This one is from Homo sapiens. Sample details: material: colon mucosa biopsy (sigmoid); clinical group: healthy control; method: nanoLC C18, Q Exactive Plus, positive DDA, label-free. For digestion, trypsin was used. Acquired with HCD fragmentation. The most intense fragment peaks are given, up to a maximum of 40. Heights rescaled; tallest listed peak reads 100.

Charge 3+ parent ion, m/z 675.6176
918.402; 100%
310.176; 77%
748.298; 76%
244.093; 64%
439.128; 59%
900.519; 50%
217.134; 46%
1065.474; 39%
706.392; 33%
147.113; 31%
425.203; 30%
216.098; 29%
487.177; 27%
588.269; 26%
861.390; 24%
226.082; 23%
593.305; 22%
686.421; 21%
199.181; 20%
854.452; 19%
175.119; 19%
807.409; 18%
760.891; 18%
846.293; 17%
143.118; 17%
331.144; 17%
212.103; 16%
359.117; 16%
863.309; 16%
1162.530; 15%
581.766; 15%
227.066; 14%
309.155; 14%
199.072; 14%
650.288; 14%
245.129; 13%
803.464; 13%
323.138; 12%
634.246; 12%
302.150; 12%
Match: NEDQFGN[Deamidated]GPFGLC[Carbamidomethyl]YDYK
Confidence: very strong, 99%
Competing matches: none close
PTMs: deamidation on N7 and carbamidomethylation on C13 | Calculated monoisotopic mass: 2023.8258 Da | Precursor mass error: +2.5 ppm | Share of listed intensity explained: 71% | Bonds covered: 13 of 16 | Source protein: Mucin-2 (MUC2, Q02817) | Neutral mass: 2023.831 Da | Order not fixed by the main ion series: N1-E2, G6-G8
Ions assigned:
mz,ion
147.113,y1
216.098,a2
217.134,int. PF-CO
226.082,b2-H2O
227.066,b2-NH3
244.093,b2
245.129,int. PF
302.150,int. GPF
310.176,y2
331.144,int. GLC[Carbamidomethyl]
359.117,b3
425.203,y3
439.128,int. C[Carbamidomethyl]YD
487.177,b4
581.766,y9++
588.269,y4
634.246,b5
748.298,y5
846.293,b8-NH3
861.390,y6
863.309,b8
918.402,y7
1065.474,y8
1162.530,y9